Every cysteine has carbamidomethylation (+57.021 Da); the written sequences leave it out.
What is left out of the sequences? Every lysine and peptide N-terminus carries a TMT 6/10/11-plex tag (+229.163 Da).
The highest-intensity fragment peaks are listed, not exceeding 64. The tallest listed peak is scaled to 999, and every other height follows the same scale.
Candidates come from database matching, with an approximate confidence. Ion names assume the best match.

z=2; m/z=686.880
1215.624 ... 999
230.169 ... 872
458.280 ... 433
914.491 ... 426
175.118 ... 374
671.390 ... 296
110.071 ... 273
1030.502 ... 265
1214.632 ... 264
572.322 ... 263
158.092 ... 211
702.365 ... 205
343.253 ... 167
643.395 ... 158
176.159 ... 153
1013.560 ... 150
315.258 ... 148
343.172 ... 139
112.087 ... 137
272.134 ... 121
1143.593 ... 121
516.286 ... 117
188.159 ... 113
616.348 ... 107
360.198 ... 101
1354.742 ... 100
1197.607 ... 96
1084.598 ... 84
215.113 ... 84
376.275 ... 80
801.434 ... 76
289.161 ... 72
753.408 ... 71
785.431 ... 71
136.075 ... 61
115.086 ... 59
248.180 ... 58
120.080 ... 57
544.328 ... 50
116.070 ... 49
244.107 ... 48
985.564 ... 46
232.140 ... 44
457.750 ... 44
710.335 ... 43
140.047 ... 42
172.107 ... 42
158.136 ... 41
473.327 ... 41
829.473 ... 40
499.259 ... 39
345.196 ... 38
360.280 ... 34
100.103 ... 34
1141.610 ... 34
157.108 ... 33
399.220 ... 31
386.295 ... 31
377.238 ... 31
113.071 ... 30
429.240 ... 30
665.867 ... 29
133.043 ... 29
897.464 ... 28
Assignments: y(1) (175.118), y(2) (232.140), y(3) (289.161), y(4) (360.198), y(6) (516.286), y(7) (702.365), y(8) (801.434), y(10) (1030.502), b(1) (343.253), b(2) (458.280), b(3) (572.322), b(4) (671.390), b(6) (914.491), b(7) (1013.560), b(8) (1084.598), b(9) (1141.610), y(1)-H2O (157.108), y(1)-NH3 (158.092), y(2)-NH3 (215.113), y(3)-NH3 (272.134), y(4)-NH3 (343.172), y(6)-NH3 (499.259), b(6)-NH3 (897.464), a(1) (315.258), a(3) (544.328), a(4) (643.395), a(7) (985.564), WG internal (244.107), imm. R-NH3 (112.087), cleaved tag (230.169)
Sequence: LDNVWGVAGGR
Chance of being right: 99%
Modified residues: only the fixed ones
Molecular formula: C58[13C]4H98N17[15N]O17
Theoretical neutral mass: 1371.7462 Da
Share of listed intensity explained: 61%
Bond coverage: 10 of 10
Residues the ladder does not order: none

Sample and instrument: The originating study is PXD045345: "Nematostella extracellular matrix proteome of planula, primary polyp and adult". Origin (species): Nematostella vectensis. The sample: material: decellularized mesoglea (extracellular matrix). Enzymatic digestion was performed using trypsin. Instrument for these spectra: Q Exactive.